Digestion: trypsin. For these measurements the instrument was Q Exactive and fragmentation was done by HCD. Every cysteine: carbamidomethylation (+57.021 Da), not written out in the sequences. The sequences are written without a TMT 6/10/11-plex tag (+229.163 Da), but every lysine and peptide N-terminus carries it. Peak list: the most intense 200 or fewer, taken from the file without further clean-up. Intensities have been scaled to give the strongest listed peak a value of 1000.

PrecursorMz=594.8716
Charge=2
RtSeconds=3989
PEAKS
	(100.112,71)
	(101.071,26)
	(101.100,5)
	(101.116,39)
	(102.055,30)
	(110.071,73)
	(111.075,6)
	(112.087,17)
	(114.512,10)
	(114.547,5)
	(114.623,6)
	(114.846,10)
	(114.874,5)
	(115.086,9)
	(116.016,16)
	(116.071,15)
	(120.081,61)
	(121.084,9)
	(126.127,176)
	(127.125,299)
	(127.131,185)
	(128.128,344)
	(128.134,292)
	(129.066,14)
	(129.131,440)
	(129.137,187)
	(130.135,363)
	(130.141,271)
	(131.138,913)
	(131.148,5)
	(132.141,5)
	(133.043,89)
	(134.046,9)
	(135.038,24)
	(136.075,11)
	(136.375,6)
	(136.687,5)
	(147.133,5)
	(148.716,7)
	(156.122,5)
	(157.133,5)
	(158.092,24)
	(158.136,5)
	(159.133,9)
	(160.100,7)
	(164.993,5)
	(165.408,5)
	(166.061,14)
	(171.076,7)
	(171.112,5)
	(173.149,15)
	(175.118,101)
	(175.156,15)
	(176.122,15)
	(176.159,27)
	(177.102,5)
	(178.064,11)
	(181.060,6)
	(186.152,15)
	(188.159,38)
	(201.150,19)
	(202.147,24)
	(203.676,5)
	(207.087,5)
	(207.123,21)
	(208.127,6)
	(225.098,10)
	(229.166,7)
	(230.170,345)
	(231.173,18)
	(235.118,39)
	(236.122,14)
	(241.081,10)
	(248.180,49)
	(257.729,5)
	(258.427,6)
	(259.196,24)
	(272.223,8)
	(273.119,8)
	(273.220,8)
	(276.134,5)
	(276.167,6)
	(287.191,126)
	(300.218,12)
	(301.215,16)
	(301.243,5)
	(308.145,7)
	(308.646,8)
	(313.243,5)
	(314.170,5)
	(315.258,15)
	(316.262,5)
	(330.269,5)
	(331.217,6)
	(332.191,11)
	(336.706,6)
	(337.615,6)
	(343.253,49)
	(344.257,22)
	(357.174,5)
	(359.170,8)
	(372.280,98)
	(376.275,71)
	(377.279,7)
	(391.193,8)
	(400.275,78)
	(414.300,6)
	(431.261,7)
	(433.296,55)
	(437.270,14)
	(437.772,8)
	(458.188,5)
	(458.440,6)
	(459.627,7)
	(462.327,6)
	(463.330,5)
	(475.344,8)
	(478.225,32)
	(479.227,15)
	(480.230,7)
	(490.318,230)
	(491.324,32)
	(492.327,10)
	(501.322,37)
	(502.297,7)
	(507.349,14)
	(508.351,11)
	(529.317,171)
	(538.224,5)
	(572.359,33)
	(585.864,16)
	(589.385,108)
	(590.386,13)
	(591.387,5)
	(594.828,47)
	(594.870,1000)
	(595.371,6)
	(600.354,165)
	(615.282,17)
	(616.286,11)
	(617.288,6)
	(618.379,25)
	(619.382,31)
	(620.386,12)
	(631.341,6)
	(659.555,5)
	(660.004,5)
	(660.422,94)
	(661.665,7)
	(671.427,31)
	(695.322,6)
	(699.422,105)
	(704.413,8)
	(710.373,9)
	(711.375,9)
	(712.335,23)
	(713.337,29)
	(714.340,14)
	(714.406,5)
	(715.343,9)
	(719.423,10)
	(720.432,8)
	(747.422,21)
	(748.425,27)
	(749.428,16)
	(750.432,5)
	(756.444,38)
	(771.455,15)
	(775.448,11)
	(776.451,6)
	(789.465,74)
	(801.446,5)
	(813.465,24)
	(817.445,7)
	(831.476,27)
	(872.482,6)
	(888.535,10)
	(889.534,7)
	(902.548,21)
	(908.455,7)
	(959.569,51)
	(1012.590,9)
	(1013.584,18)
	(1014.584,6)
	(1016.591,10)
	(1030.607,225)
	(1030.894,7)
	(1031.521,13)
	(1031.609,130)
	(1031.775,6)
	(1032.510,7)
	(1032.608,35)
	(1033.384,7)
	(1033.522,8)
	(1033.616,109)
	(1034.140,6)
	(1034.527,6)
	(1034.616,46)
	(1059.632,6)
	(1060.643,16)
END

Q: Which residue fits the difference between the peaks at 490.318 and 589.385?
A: The peaks are 99.067 apart, matching valine (V) with residue mass 99.068.

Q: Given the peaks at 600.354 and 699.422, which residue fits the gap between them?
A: The separation is 99.068, consistent with valine (V) at residue mass 99.068.

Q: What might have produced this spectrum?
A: GIEAVGGK
Estimated probability: 99%
Alternatives: none in contention

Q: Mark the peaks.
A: 102.055: imm E, 126.127: reporter ion, 127.125: reporter ion, 127.131: reporter ion, 128.128: reporter ion, 128.134: reporter ion, 129.131: reporter ion, 129.137: reporter ion, 130.135: reporter ion, 130.141: reporter ion, 131.138: reporter ion, 131.148: reporter ion, 132.141: reporter ion M+1, 171.112: internal-AV, 230.170: whole tag, 231.173: whole tag M+1, 259.196: a_1, 287.191: b_1, 314.170: internal-IEA, 357.174: internal-EAVG, 372.280: a_2, 376.275: y_1, 377.279: y_1 M+1, 400.275: b_2, 433.296: y_2, 490.318: y_3, 491.324: y_3 M+1, 492.327: y_3 M+2, 501.322: a_3, 529.317: b_3, 572.359: y_4-NH3, 585.864: prec-H2O++, 589.385: y_4, 590.386: y_4 M+1, 591.387: y_4 M+2, 594.870: prec++, 595.371: prec++ M+1, 600.354: b_4, 660.422: y_5, 671.427: a_5, 699.422: b_5, 756.444: b_6, 771.455: y_6-H2O, 789.465: y_6, 813.465: b_7, 902.548: y_7
Probable second peptide in the scan: LFQECCPHSTDR/3 at m/z 593.61, with 175.118: y_1, 391.193: y_3, 478.225: y_4, 615.282: y_5, 618.379: b_3, 712.335: y_6, 747.422: b_4